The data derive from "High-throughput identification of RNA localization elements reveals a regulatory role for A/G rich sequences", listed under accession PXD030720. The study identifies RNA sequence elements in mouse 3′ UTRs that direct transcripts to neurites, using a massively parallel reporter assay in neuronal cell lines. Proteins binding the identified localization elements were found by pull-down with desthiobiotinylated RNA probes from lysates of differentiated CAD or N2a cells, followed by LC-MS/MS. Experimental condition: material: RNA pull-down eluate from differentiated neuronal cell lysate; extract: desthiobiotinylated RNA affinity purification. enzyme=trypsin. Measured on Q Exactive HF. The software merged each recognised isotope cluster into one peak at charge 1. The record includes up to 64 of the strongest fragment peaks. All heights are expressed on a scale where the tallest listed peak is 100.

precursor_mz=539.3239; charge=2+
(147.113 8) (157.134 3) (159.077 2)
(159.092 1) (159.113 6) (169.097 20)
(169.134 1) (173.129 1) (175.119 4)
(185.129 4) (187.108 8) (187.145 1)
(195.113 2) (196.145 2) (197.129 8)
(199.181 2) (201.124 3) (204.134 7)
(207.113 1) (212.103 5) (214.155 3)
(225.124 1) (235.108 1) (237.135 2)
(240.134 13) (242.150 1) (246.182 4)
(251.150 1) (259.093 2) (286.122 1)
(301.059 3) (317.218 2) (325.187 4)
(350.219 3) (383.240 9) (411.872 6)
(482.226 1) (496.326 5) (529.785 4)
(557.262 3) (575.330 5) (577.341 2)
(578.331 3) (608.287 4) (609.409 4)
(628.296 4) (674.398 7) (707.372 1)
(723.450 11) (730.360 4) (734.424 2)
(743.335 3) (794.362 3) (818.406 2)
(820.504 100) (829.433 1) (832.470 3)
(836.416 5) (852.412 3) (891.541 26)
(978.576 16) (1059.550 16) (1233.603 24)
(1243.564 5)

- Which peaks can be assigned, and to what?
  y1+ = 147.11 | y2+ = 246.18 | y3+ = 383.24 | y4+ = 496.33 | y5+ = 609.41 | y6+ = 723.45 | y7+ = 820.50 | y8+ = 891.54 | y9+ = 978.58 | b2+ = 187.11 | b8+ = 832.47 | b2-H2O+ = 169.10 | b3-H2O+ = 240.13 | a2+ = 159.11 | SA internal = 159.08 | PN internal = 212.10 | HV internal = 237.14 | LH internal = 251.15 | PNL internal = 325.19 | LHV internal = 350.22 | PNLLH internal = 575.33 | PNLLHV internal = 674.40

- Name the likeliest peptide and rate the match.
  VSAPNLLHVK (0.99)

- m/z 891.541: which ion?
  The annotation at m/z 891.541 is y8+, which stands for the last 8 residues (APNLLHVK), charge 1+.

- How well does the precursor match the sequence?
  Expected m/z 539.3244; deviation -0.9 ppm.

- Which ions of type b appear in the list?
  b2 and b8.